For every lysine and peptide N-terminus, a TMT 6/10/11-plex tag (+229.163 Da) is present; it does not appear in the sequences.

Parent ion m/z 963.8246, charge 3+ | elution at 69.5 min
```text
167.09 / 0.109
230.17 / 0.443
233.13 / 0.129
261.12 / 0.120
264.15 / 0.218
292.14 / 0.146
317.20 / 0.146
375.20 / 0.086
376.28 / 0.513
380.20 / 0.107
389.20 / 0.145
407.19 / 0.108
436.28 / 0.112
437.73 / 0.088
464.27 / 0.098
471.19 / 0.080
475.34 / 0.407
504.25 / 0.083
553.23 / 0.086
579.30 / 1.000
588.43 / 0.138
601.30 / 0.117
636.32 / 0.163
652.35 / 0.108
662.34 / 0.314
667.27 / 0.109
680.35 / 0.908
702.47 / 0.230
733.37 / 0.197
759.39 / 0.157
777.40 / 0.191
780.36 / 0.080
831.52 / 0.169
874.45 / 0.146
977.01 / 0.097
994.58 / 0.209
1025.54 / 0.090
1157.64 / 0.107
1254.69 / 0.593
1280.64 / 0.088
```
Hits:
  SFDTPPPPM[Oxidation]EPGHPYYENIVK, probability 0.98
Elemental formula: C128[13C]8H199N27[15N]2O38S
Theoretical neutral mass: 2888.4461 Da
Precursor mass error: +2.0 ppm
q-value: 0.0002
Residues whose order the peaks leave open: P7-H13
Annotated peaks: [(579.30, "b3"), (680.35, "b4"), (1254.69, "y8"), (376.28, "y1"), (230.17, "tag ion"), (475.34, "y2"), (662.34, "b4-H2O"), (702.47, "y4"), (994.58, "y6"), (777.40, "b5"), (831.52, "y5"), (759.39, "b5-H2O"), (317.20, "b1"), (292.14, "int PGH"), (874.45, "b6"), (588.43, "y3"), (233.13, "int PY-CO"), (261.12, "int PY"), (436.28, "a2"), (667.27, "int PYYEN"), (652.35, "a4"), (1157.64, "y7"), (464.27, "b2"), (1280.64, "b10-CH4SO"), (553.23, "int PYYE"), (780.36, "int PYYENI"), (471.19, "int PPM[Oxidation]E")]

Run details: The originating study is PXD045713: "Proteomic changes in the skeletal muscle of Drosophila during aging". Species of origin: Drosophila melanogaster. Sample details: run type: fraction series; strain: w1118; material: thorax (skeletal muscle), male; mixed conditions: age 1 week and 8 weeks; fraction: 15. Digestion protease: trypsin. Run on Orbitrap Fusion, fragmented with HCD.